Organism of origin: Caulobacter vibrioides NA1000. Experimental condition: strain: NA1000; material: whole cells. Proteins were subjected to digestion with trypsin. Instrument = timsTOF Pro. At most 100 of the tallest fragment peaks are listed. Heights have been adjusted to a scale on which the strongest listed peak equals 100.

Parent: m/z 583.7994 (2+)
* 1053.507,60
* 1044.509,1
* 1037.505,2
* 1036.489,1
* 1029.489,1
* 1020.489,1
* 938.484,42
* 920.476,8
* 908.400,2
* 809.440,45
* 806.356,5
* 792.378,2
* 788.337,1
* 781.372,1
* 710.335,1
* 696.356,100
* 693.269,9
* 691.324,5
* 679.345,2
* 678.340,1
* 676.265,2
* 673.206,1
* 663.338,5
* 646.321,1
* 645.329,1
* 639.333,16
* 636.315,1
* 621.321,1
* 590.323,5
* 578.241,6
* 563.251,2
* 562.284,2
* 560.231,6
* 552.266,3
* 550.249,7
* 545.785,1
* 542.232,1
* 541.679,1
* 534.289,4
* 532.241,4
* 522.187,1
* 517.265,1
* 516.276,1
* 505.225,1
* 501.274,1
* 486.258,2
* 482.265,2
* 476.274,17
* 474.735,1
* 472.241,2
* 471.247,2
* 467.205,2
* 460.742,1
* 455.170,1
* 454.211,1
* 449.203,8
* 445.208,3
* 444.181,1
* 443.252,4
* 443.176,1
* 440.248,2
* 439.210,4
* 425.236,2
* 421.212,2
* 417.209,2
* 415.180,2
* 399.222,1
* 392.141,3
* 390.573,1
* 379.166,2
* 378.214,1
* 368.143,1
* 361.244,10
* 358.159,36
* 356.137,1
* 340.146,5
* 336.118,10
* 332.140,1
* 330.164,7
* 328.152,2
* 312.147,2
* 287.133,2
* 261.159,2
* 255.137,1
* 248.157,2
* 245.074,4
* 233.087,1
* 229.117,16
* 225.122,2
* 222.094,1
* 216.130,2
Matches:
#1 IDELGYDITK (prob. 99%)
Modifications: none
Molecular formula: C52H83N11O19
Calculated mass: 1165.5867 Da
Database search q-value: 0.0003
From protein: TonB accessory protein exbD (exbD, A0A0H3C9Q8)
Location: 86-95
Organism: Caulobacter vibrioides
Peptide ends: one end was not made by the enzyme
Order taken from the database: none
Fragment ions: y6 at 696.356, y9 at 1053.507, y7 at 809.440, y8 at 938.484, b3 at 358.159, y4 at 476.274, b2 at 229.117, y5 at 639.333, y3 at 361.244, internal GYD at 336.118, y8-H2O at 920.476, internal LGYD at 449.203, a3 at 330.164, b6 at 691.324, b3-H2O at 340.146, a6 at 663.338, b7 at 806.356, a4 at 443.252, internal DE at 245.074, internal DELG at 415.180, y2 at 248.157, b4 at 471.247, y9-NH3 at 1036.489, b9 at 1020.489, b7-H2O at 788.337, y6-H2O at 678.340, y8-H2O++ at 460.742, y5-H2O at 621.321